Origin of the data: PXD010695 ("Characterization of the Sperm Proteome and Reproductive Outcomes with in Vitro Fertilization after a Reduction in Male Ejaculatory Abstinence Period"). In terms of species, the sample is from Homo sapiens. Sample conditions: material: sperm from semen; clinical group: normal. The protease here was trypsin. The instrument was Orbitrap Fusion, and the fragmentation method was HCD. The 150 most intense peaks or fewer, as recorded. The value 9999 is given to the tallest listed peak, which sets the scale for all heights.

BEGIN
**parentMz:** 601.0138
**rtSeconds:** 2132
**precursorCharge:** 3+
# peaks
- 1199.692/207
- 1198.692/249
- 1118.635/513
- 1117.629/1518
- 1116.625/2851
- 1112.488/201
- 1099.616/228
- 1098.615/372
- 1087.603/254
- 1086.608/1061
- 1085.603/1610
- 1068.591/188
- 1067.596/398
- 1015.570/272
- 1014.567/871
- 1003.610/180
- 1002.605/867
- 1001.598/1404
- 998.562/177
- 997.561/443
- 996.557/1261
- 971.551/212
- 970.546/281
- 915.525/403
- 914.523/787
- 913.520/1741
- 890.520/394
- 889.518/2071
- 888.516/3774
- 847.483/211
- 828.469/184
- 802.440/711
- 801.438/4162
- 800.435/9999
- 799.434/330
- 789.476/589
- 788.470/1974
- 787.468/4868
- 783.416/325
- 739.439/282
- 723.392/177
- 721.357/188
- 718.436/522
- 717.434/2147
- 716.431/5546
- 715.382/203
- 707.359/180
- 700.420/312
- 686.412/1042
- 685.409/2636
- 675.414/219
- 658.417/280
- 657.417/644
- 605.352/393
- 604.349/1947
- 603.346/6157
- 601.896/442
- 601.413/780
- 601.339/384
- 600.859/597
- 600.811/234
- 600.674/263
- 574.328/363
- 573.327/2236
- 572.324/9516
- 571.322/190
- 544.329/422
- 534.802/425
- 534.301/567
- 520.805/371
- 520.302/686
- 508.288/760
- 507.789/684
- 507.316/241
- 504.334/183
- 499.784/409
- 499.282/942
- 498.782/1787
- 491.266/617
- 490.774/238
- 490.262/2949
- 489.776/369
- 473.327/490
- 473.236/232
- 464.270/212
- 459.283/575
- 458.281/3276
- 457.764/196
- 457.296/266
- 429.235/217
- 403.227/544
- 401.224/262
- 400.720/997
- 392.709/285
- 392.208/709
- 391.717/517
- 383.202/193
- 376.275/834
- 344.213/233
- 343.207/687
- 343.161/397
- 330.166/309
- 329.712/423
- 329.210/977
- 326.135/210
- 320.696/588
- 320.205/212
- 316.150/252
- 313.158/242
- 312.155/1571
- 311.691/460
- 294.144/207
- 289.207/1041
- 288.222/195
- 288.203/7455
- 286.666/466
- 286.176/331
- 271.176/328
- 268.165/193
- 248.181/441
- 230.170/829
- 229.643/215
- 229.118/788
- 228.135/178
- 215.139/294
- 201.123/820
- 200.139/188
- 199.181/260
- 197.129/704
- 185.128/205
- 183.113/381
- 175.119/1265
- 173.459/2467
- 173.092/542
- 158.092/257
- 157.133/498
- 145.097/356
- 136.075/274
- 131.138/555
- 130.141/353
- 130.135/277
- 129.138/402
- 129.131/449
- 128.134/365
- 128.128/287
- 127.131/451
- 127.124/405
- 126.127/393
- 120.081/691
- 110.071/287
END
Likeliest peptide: [+229.1629]-K[+100.0160]NIDLTAIISDLR
Chance of being right: 90%
Mods: a TMT 6/10/11-plex tag on the N-terminus and succinylation on K1
Calculated mass: 1800.0196 Da
Precursor error: +0.0 ppm
Share of listed intensity explained: 87%
Bond coverage: 12 of 12
From protein: Outer dense fiber protein 2 (ODF2, Q5BJF6)
Location: 623-635
Measured neutral mass: 1800.020 Da
Ions assigned:
reporter	126.127
reporter	127.124
reporter	127.131
reporter	128.128
reporter	128.134
reporter	129.131
reporter	129.138
reporter	130.135
reporter	130.141
reporter	131.138
internal-TA-CO	145.097
internal-AI-CO	157.133
y1-NH3	158.092
internal-TA	173.092
y1	175.119
internal-IS-H2O	183.113
internal-AI	185.128
internal-LT-H2O	197.129
internal-NI-CO	200.139
internal-IS	201.123
internal-LT	215.139
internal-NI	228.135
internal-ID	229.118
b1++	229.643
intact tag	230.170
internal-LTA-H2O	268.165
y2-NH3	271.176
internal-LTA	286.176
b2++	286.666
y2	288.203
y2 M+1	289.207
internal-DLT-H2O	312.155
internal-DLT-H2O M+1	313.158
internal-ISD	316.150
internal-DLT	330.166
internal-NID	343.161
b3++	343.207
b4-H2O++	391.717
b4-NH3++	392.208
b4-NH3++ M+1	392.709
b4++	400.720
b4++ M+1	401.224
y3	403.227
internal-IISD	429.235
b1	458.281
b1 M+1	459.283
y4-NH3	473.236
y4	490.262
y4 M+1	491.266
b6-H2O++	498.782
b6-H2O++ M+1	499.282
b6-H2O++ M+2	499.784
b6++	507.789
b6++ M+1	508.288
b7-H2O++	534.301
b7-H2O++ M+1	534.802
a2	544.329
b2	572.324
b2 M+1	573.327
b2 M+2	574.328
y5	603.346
y5 M+1	604.349
y5 M+2	605.352
a3	657.417
a3 M+1	658.417
b3	685.409
b3 M+1	686.412
y6	716.431
y6 M+1	717.434
y6 M+2	718.436
b4-NH3	783.416
y7	787.468
y7 M+1	788.470
y7 M+2	789.476
b4	800.435
b4 M+1	801.438
b4 M+2	802.440
y8	888.516
y8 M+1	889.518
y8 M+2	890.520
b5	913.520
b5 M+1	914.523
b5 M+2	915.525
b6-H2O	996.557
b6-H2O M+1	997.561
b6-H2O M+2	998.562
y9	1001.598
y9 M+1	1002.605
y9 M+2	1003.610
b6	1014.567
b6 M+1	1015.570
b7-H2O	1067.596
b7-H2O M+1	1068.591
b7	1085.603
b7 M+1	1086.608
b7 M+2	1087.603
y10-H2O	1098.615
y10-H2O M+1	1099.616
y10	1116.625
y10 M+1	1117.629
y10 M+2	1118.635
b8	1198.692
b8 M+1	1199.692